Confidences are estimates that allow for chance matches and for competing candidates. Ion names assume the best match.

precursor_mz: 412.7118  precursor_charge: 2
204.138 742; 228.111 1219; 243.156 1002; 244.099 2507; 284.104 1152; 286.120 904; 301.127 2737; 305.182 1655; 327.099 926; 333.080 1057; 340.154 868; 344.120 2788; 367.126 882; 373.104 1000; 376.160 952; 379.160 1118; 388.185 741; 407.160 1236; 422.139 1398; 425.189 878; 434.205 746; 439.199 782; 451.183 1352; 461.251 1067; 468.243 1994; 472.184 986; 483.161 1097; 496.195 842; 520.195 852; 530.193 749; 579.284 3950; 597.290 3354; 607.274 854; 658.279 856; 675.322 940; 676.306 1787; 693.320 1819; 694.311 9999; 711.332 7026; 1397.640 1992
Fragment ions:
ion	m/z
y2	204.138
y3	305.182
b3-NH3	340.154
int. NEY	407.160
int. EYTG	451.183
y4	468.243
y5-H2O	579.284
y5	597.290
y6-H2O	693.320
y6-NH3	694.311
y6	711.332
Proposed peptide: INEYTGK
Probability: 99%
Formula: C36H57N9O13
Mass error: +1.8 ppm
Cleavages seen: 5 of 6
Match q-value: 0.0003
Precursor neutral mass: 823.409 Da

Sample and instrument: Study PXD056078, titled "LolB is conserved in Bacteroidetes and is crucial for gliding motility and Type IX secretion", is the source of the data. Biological source: Flavobacterium johnsoniae. The digest was prepared with trypsin. The instrument used was timsTOF Pro.